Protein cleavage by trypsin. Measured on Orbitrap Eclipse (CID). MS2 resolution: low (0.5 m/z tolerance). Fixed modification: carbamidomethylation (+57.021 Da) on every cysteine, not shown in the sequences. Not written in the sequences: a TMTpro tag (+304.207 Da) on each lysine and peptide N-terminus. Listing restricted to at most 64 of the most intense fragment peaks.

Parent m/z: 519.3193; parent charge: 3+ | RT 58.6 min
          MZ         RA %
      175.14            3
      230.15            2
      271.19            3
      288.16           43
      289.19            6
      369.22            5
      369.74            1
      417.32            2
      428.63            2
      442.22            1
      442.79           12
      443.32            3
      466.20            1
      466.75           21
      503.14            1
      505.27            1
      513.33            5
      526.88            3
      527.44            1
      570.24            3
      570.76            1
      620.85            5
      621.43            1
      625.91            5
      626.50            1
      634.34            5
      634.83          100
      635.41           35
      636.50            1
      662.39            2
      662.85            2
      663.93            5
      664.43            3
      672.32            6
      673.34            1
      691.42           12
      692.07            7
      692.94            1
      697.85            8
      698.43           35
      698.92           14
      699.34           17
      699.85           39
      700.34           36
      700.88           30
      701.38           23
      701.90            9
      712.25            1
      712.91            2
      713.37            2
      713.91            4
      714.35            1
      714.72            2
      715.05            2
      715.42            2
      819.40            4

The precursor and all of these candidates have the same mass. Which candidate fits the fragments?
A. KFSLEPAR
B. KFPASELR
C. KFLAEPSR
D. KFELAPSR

Option B. Number of matched b and y ions: 6 for A, 11 for B, 6 for C and 6 for D.

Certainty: very strong
Peaks accounted for:
* 175.14 = y1
* 271.19 = y2-17
* 288.16 = y2
* 369.22 = b1^2
* 442.79 = b2^2
* 526.88 = b4^2
* 625.91 = b6-18^2
* 634.83 = b6^2
* 672.32 = y6
* 673.34 = y6 iso1
* 691.42 = b7^2
* 819.40 = y7